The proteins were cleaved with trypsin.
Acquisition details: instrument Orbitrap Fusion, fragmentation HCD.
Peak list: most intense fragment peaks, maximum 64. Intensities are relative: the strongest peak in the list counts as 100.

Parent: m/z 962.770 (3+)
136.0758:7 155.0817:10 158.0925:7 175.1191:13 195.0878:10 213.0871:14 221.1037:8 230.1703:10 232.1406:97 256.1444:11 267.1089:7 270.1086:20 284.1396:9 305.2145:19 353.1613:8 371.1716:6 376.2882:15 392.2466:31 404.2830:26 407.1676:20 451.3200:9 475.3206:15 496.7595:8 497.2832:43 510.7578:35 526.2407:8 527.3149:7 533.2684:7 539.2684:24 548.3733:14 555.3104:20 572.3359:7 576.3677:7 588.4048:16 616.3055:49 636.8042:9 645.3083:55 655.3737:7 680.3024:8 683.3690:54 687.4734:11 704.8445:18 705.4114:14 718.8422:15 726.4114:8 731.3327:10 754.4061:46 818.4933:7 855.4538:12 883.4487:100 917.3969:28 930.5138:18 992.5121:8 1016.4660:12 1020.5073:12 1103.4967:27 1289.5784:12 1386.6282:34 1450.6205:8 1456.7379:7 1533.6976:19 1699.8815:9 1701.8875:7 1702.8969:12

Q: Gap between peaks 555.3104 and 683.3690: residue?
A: The spacing comes out at 128.0586. That corresponds to glutamine (Q), residue mass 128.0586.

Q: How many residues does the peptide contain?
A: It has 23 residues.

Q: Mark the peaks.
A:
Y immonium: 136.0758
GP internal: 155.0817
y1-NH3: 158.0925
y1: 175.1191
HG internal: 195.0878
PD internal: 213.0871
y2: 232.1406
PW-CO internal: 256.1444
EH internal: 267.1089
GPD internal: 270.1086
PW internal: 284.1396
cleaved tag: 305.2145
PWS-H2O internal: 353.1613
PWS internal: 371.1716
b1: 392.2466
HGPD internal: 407.1676
b6 2+: 510.7578
a2: 527.3149
y5: 533.2684
b7 2+: 539.2684
b2: 555.3104
y6-CH4SO: 616.3055
b9 2+: 645.3083
a3: 655.3737
y6: 680.3024
b3: 683.3690
b10 2+: 718.8422
a4: 726.4114
y7-CH4SO: 731.3327
b4: 754.4061
a5: 855.4538
b5: 883.4487
y9-CH4SO: 917.3969
a6: 992.5121
y10-CH4SO: 1016.4660
b6: 1020.5073
y11-CH4SO: 1103.4967
y12-CH4SO: 1289.5784
y13-CH4SO: 1386.6282
y13: 1450.6205
y14-CH4SO: 1533.6976

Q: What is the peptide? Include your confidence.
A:
  (+304.21)-SYQAEHGPDFPWSVGEDM(+15.99)SVDGR: confident, 99%

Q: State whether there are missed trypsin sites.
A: There are none.

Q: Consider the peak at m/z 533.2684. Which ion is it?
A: m/z 533.2684, ion y5, the last 5 residues (SVDGR), charge 1+.

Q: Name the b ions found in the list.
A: b1, b2, b3, b4, b5, b6, b7, b9 and b10.